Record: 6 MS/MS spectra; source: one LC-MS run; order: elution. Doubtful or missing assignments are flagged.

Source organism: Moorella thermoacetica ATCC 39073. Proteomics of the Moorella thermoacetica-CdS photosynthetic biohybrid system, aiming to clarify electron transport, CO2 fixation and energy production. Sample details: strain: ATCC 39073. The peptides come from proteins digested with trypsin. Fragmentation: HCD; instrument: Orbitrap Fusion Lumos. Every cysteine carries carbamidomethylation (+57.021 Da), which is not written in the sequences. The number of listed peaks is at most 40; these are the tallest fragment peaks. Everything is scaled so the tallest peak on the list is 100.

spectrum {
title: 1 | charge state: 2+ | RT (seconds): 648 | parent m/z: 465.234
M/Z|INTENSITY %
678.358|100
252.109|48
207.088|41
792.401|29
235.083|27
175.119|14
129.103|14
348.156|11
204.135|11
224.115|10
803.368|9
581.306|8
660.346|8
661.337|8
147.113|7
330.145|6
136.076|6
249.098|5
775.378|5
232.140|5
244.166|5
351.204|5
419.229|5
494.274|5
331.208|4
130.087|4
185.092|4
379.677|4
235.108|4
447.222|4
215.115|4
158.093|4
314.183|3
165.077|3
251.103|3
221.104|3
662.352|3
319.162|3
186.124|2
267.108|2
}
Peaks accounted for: y1 (175.119), y2 (232.140), y3 (331.208), y4 (494.274), y5 (581.306), y6 (678.358), y7 (792.401), b2 (252.109), y1-17 (158.093), y2-17 (215.115), y3-17 (314.183), y6-18 (660.346), y6-17 (661.337), y7-17 (775.378), b2-17 (235.083), a2 (224.115), internal PS (185.092), internal SY (251.103), internal PSY-18 (330.145), internal PSY (348.156), internal PSYV (447.222), immonium Y (136.076)
Best match: HNPSYVGR (secure)
Calculated mass: 928.4515 Da; Matched intensity: 71%; Order taken from the database: none

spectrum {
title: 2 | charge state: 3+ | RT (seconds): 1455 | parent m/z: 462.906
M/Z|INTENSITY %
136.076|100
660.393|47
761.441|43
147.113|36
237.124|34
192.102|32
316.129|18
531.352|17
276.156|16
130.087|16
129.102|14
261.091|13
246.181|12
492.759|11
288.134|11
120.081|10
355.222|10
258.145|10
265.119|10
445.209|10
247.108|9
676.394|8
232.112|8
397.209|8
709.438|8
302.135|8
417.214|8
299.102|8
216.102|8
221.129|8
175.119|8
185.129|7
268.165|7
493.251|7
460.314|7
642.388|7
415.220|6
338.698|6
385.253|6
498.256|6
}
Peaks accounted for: y1 (175.119), y4(2+) (258.145), y9(2+) (492.759), immonium F (120.081)
Best match: FGPTPASVDDKPR (uncertain)

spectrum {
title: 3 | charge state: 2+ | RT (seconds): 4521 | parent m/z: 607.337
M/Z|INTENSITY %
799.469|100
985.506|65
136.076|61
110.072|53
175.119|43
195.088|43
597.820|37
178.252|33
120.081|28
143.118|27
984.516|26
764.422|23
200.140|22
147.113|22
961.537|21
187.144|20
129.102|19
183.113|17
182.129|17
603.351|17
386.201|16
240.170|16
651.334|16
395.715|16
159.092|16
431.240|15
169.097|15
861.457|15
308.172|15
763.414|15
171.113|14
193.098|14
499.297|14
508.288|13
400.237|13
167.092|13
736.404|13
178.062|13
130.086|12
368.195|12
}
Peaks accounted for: y1 (175.119), y5 (603.351), y7 (799.469), y7(2+) (400.237), y3-17 (386.201), p-18(2+) (597.820)
Best match: GEGGLPVSLLDR via the M+1 peak (uncertain)

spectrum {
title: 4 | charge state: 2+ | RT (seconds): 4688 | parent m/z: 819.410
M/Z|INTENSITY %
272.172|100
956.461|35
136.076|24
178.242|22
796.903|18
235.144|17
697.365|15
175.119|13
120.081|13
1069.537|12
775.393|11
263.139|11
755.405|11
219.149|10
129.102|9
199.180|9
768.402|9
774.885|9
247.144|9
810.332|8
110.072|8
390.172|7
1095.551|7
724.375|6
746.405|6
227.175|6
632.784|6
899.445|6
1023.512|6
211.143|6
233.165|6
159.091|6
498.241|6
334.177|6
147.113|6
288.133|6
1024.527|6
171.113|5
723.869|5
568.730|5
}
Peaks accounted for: y1 (175.119), y2 (272.172), y6 (697.365), y7 (768.402), y8 (899.445), y9 (956.461), y10 (1069.537), b2 (263.139), b3 (334.177), a2 (235.144), internal VA (171.113), immonium F (120.081), immonium Y (136.076)
Best match: YVASFIGMAPVNDPR via the M+1 peak (secure)
Calculated mass: 1635.8079 Da; Matched intensity: 55%; Order taken from the database: Y1-V2, S4-F5, P10-D13

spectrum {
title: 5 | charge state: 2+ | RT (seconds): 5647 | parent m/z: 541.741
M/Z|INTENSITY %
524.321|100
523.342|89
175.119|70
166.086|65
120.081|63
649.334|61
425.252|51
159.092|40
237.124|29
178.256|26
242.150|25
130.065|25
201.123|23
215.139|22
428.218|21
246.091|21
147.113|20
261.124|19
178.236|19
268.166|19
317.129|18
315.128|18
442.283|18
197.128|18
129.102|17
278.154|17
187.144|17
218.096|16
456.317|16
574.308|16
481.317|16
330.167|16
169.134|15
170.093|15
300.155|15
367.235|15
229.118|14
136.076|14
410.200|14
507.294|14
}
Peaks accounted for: y1 (166.086), y2 (237.124), b2 (246.091), b3 (317.129), a2 (218.096), immonium F (120.081), immonium W (159.092)
Best match: NMAAGASGWAF (uncertain)

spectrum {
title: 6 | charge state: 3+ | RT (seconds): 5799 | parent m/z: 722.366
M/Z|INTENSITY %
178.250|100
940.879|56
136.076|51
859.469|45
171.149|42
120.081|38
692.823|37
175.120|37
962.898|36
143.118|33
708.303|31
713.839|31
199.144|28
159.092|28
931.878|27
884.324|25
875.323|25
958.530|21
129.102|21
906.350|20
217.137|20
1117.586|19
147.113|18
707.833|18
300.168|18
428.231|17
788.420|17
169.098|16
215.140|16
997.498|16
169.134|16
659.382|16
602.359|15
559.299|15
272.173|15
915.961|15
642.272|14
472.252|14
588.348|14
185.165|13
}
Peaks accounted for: y1 (147.113), y6 (602.359), y11 (1117.586), y11(2+) (559.299), y1-18 (129.102), immonium F (120.081)
Best match: GDELPVSTFTPDGVFPVGTTK via the M+1 peak (uncertain)